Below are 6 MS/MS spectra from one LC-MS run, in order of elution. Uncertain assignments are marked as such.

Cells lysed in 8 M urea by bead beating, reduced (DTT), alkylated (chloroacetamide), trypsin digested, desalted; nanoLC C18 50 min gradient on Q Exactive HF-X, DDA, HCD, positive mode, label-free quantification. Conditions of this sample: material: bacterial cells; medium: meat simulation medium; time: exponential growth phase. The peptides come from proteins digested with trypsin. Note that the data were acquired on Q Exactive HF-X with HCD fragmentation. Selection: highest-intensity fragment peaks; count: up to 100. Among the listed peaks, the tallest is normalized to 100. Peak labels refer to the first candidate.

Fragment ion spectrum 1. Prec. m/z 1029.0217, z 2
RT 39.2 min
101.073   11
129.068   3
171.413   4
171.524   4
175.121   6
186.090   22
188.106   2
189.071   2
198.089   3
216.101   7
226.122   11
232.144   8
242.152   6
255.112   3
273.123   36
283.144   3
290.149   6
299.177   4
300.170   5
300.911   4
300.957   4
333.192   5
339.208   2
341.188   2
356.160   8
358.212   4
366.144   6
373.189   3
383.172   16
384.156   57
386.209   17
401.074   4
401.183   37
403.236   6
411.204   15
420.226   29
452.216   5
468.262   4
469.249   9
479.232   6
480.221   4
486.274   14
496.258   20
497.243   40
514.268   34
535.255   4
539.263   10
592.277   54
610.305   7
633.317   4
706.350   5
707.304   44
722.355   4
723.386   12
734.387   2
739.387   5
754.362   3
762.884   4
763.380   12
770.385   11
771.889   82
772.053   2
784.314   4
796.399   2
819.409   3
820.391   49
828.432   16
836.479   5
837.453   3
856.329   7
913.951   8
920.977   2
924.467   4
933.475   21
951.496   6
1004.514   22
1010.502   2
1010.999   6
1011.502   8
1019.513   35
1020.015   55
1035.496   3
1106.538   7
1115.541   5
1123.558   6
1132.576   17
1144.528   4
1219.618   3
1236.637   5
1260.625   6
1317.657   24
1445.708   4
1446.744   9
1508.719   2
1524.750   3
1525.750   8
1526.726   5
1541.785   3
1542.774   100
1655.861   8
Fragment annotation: y(15) (1542.774) | y(15)(2+) (771.889) | b(4)-NH3 (384.156) | precursor-NH3(2+) (1020.015) | y(6) (592.277) | y(8) (820.391) | y(7) (707.304) | b(5)-NH3 (497.243) | b(4) (401.183) | b(3) (273.123) | precursor-H2O(2+) (1019.513) | b(5) (514.268) | y(4) (420.226) | y(13) (1317.657) | int GQ (186.090) | y(10) (1004.514) | y(9) (933.475) | b(5)-H2O (496.258) | y(11) (1132.576) | int SGQL (386.209) | b(4)-H2O (383.172) | y(16)(2+) (828.432) | int PQGQ (411.204) | a(5) (486.274) | y(15)-NH3(2+) (763.380) | a(1) (101.073) | int PQ (226.122) | int PQGQQ (539.263) | b(14)-H2O (1446.744) | y(16) (1655.861) | y(15)-NH3 (1525.750) | y(2) (232.144) | int PQGQQA (610.305) | b(2) (216.101) | b(11)-NH3 (1106.538) | int QL (242.152) | b(11) (1123.558) | y(1) (175.121) | y(12) (1260.625) | b(7) (739.387) | y(11)-NH3 (1115.541) | y(3) (333.192) | y(14) (1445.708) | b(9) (924.467) | y(15)-H2O(2+) (762.884) | b(7)-NH3 (722.355) | int GQL (299.177) | y(5) (535.255) | int PQG (283.144) | a(4) (373.189) | y(15)-H2O (1524.750) | b(2)-H2O (198.089) | b(3)-H2O (255.112) | b(12)-NH3 (1219.618) | b(10)-NH3 (1035.496) | y(18)(2+) (920.977) | b(8) (796.399) | int QLP (339.208) | a(2) (188.106)
Candidate sequences:
- QSGQLPQGQQAIIN[+0.9840]GDSTGR picked at isotope +1 (90%)
Bond coverage: 18 of 19
Protein match: ATP-dependent protease ATP-binding subunit clpL (C122C_1556, A0ABM9V7L8)
Location: 53-72

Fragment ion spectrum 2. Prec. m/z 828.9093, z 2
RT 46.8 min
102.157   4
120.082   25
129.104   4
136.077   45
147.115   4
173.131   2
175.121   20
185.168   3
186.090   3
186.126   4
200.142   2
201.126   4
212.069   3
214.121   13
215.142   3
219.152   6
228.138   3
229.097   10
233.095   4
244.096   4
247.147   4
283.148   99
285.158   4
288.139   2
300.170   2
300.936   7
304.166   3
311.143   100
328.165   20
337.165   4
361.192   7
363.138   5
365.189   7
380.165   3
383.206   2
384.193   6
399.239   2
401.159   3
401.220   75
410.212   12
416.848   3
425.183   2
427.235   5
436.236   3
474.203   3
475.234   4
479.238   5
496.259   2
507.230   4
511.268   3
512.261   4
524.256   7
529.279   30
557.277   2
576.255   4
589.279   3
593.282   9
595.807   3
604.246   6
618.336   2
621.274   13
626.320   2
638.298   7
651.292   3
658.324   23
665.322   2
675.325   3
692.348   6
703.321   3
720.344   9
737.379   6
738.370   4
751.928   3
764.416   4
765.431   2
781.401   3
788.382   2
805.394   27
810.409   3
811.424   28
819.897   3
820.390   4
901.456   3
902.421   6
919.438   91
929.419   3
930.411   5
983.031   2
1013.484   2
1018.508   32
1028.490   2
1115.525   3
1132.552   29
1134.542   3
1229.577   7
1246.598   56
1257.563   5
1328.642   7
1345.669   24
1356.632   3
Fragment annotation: b(2) (311.143) | a(2) (283.148) | y(7) (919.438) | y(3) (401.220) | y(10) (1246.598) | Imm-Y (136.077) | y(8) (1018.508) | y(4) (529.279) | y(9) (1132.552) | y(6) (805.394) | Imm-F (120.082) | y(11) (1345.669) | y(5) (658.324) | y(1) (175.121) | int VNN (328.165) | b(5)-NH3 (621.274) | int VN (214.121) | b(3) (410.212) | int NN (229.097) | b(6)-NH3 (720.344) | y(11)-NH3 (1328.642) | b(5) (638.298) | int FVN (361.192) | b(4) (524.256) | y(10)-NH3 (1229.577) | y(3)-NH3 (384.193) | int FV-CO (219.152) | int VNNV (427.235) | int VN-CO (186.126) | int FVNN (475.234) | b(4)-NH3 (507.230) | int FV (247.147) | precursor-NH3(2+) (819.897) | y(9)-NH3 (1115.525) | y(2) (304.166) | y(4)-H2O (511.268) | a(4) (496.259) | y(3)-H2O (383.206)
Candidate sequences:
- YFVNNVNFEQPER picked at isotope +1 (99%)
Bond coverage: 11 of 12

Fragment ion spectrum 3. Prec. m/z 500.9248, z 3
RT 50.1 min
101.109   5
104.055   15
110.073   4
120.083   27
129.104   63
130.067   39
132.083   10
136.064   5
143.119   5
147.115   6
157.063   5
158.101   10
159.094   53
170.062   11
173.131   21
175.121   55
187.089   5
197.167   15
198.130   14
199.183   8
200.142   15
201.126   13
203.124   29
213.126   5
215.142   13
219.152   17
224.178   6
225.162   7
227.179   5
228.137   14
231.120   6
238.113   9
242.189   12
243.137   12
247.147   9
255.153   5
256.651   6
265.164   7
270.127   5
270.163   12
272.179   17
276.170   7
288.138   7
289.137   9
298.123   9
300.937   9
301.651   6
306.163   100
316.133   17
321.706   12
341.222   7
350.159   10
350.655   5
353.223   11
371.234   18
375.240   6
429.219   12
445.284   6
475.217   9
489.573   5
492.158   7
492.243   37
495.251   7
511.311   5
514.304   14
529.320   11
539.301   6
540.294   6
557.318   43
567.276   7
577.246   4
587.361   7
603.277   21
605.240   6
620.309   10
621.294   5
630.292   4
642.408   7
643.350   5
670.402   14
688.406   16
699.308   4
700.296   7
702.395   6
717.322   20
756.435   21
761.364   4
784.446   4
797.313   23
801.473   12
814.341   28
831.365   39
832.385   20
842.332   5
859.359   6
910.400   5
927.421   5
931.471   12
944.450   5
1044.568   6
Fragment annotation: y(2) (306.163) | y(1) (175.121) | Imm-W (159.094) | b(4) (557.318) | y(6) (831.365) | y(3) (492.243) | y(6)-NH3 (814.341) | y(4)-NH3 (603.277) | y(5) (717.322) | b(3) (371.234) | int EW (316.133) | int IN-CO (200.142) | Imm-M (104.055) | b(5) (670.402) | int IN (228.137) | int LE-CO (215.142) | b(2) (242.189) | int LEW (429.219) | int LE (243.137) | b(3)-H2O (353.223) | a(4) (529.320) | y(4) (620.309) | y(3)-NH3 (475.217) | y(2)-NH3 (289.137) | y(3)-NH3(2+) (238.113) | int EW-H2O (298.123) | y(5)-NH3 (700.296) | int EW-CO (288.138) | a(5) (642.408) | b(2)-NH3 (225.162) | precursor-NH3(3+) (495.251) | b(4)-H2O (539.301) | b(2)-H2O (224.178) | b(4)-NH3 (540.294) | y(7) (944.450) | y(7)-NH3 (927.421) | y(5)-NH3(2+) (350.655) | y(9)-H2O(2+) (621.294) | a(1) (101.109) | b(6) (784.446) | y(9)(2+) (630.292)
Candidate sequences:
- KLEWINN[-17.0265]QWMR (65%)
- KLEWINNQ[-17.0265]WMR (10%)
Positional isomers that this scan does not fully resolve.

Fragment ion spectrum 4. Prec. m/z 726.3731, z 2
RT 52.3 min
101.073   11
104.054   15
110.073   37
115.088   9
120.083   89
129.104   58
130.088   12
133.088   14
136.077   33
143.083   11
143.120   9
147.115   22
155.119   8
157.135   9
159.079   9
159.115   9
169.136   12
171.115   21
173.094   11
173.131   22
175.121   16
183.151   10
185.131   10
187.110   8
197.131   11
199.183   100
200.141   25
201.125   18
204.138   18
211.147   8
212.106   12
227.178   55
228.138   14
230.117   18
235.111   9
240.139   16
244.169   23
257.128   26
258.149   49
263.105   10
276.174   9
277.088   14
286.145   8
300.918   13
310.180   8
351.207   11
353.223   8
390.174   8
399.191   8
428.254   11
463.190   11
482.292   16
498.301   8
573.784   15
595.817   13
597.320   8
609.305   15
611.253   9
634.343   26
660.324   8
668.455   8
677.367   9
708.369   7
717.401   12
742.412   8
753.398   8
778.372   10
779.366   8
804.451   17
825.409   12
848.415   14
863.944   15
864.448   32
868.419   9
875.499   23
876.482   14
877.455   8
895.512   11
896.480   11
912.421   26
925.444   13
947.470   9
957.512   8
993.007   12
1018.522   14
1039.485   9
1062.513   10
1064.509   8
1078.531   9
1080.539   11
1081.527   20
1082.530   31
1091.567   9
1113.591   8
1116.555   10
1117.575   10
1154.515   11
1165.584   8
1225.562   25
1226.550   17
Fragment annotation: a(2) (199.183) | Imm-F (120.083) | b(2) (227.178) | y(11) (1225.562) | y(2) (204.138) | y(8) (925.444) | y(10) (1154.515) | y(3) (351.207) | y(7) (868.419) | y(9) (1039.485) | y(2)-NH3 (187.110) | y(6) (753.398)
Candidate sequences:
- LLADNGDTW[+15.9949]VFKG (70%)

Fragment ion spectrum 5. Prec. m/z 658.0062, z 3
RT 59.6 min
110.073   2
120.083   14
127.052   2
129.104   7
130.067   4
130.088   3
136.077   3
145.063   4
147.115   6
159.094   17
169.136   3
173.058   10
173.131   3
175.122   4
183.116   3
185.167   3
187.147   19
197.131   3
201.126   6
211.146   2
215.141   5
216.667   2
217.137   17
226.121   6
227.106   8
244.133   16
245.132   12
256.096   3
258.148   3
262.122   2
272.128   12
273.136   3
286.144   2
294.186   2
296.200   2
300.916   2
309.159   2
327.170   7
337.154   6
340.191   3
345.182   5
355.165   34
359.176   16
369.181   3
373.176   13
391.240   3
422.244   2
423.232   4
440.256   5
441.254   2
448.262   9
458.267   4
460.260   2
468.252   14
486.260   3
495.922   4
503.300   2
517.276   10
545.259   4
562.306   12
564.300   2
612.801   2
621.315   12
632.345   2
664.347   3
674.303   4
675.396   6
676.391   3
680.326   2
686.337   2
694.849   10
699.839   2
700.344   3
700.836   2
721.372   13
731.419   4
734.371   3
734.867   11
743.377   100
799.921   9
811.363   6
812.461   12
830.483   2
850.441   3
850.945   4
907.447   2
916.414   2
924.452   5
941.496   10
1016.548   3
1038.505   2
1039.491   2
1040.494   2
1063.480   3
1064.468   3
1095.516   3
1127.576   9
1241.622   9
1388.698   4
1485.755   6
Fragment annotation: y(12)(2+) (743.377) | b(4)-H2O (355.165) | int TI-CO (187.147) | int PF-CO (217.137) | Imm-W (159.094) | int PFN (359.176) | a(3) (244.133) | b(5)-H2O (468.252) | Imm-F (120.083) | b(4) (373.176) | y(5) (562.306) | b(3) (272.128) | y(10)(2+) (621.315) | int PF (245.132) | y(12)-NH3(2+) (734.867) | y(8) (941.496) | y(11)(2+) (694.849) | b(2) (173.058) | y(13)(2+) (799.921) | y(10) (1241.622) | y(4) (448.262) | y(9) (1127.576) | y(1)-H2O (129.104) | y(6) (675.396) | int VT (201.126) | y(1) (147.115) | int PFNWEH (811.363) | y(12) (1485.755) | a(4) (345.182) | int TI (215.141) | a(5) (458.267) | int PFNWE (674.303) | y(11) (1388.698) | a(2) (145.063) | int PFNW (545.259) | y(14)(2+) isotope (850.945) | y(3) (391.240) | int GVT (258.148) | int TI-H2O (197.131) | int VT-CO (173.131) | b(5) (486.260) | y(12)-H2O(2+) (734.371) | y(1)-NH3 (130.088) | int VT-H2O (183.116) | y(14)(2+) (850.441) | y(11)-NH3(2+) (686.337) | y(10)-NH3(2+) (612.801) | Imm-H (110.073) | int FN (262.122) | int IP (211.146) | y(2) (294.186)
Candidate sequences:
- N[+0.9840]GVTIPFNWEHINGPFK picked at isotope +1 (90%)
Bond coverage: 14 of 16

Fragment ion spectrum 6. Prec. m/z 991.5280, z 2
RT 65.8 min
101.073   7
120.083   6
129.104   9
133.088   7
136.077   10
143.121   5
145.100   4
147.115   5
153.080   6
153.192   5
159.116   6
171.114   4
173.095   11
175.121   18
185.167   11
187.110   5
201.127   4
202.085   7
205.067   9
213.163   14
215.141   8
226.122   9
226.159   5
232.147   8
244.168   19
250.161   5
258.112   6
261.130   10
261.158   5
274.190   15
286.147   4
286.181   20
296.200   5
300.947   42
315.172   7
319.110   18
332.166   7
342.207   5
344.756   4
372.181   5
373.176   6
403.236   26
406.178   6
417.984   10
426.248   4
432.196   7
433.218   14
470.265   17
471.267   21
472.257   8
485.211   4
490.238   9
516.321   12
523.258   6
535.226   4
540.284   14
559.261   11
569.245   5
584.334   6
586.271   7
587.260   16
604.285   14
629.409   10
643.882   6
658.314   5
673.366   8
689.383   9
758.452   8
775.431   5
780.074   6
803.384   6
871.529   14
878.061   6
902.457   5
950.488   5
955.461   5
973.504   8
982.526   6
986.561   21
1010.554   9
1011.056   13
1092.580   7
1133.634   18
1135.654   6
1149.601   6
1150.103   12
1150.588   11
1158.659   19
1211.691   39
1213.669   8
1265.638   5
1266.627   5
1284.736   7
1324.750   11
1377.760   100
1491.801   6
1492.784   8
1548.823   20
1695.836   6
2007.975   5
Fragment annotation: y(11) (1377.760) | y(3) (403.236) | y(8) (986.561) | y(13) (1548.823) | b(3) (286.181) | y(1) (175.121) | y(9) (1133.634) | int M[+15.9949]GN (319.110) | b(6)-NH3 (587.260) | y(2) (274.190) | b(4) (433.218) | b(6) (604.285) | b(6)-CH4SO (540.284) | y(7) (871.529) | y(4) (516.321) | b(2) (173.095) | y(5) (629.409) | y(11)(2+) (689.383) | b(5) (490.238) | y(6) (758.452) | b(6)-H2O (586.271) | int IM[+15.9949]GN (432.196) | int AIM[+15.9949] (332.166) | Imm-F (120.083) | int FFDI (523.258) | y(12) (1491.801) | int IEV (342.207) | a(2) (145.100)
Candidate sequences:
- TAIM[+15.9949]GNPFFDIELIEVR picked at isotope +1 (99%)
Bond coverage: 14 of 16